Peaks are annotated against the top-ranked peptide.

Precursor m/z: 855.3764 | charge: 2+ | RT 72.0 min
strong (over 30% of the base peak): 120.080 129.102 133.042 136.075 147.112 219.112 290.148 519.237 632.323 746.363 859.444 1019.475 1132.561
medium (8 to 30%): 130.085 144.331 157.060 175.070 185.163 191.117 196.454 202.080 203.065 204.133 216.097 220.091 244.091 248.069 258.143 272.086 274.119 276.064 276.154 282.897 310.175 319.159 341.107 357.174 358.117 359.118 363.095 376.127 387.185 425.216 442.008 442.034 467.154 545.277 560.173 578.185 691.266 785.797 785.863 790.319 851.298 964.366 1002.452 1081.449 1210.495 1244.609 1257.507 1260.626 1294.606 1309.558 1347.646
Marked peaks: y1 (147.112), y2 (276.154), y4 (519.237), y5 (632.323), y6 (746.363), y7 (859.444), y8 (1019.475), y9 (1132.561), y10 (1260.626), y11 (1347.646), b2 (203.065), b3 (363.095), b5 (578.185), b6 (691.266), b7 (851.298), y1-H2O (129.102), y1-NH3 (130.085), y2-H2O (258.143), y3-H2O (387.185), y8-NH3 (1002.452), b5-H2O (560.173), a2 (175.070), internal SQ (216.097), internal NE (244.091), internal C(+57.02)S (248.069), internal LC(+57.02) (274.119), internal DC(+57.02) (276.064), internal LNE (357.174), internal C(+57.02)SQ-H2O (358.117), internal C(+57.02)SQ (376.127), Imm-C(cam) (133.042)
Sequence: SDC(+57.02)SQLC(+57.02)LNLNEEK
Probability correct: 99%
Runners-up: n/a
Elemental formula: C67H112N20O28S2; Theoretical neutral mass: 1708.7396 Da; Precursor error: -0.8 ppm; Share of listed intensity explained: 59%; Bond coverage: 11 of 13; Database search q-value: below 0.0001; Protein: Leucine zipper protein 1 (LUZP1, A0A671VAZ9); Residues: 128-141; Protein's organism: Sparus aurata; Residues the ladder does not order: S1-D2, N11-E12

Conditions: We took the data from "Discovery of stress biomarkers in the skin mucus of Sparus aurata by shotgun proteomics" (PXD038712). The sample was obtained from Sparus aurata. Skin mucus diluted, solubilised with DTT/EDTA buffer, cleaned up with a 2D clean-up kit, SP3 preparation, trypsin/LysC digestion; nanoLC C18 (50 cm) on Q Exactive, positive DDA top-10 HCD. Sample conditions: material: skin mucus; treatment: hypoxia. Proteins were digested with trypsin. Mass spectrometer used: Q Exactive.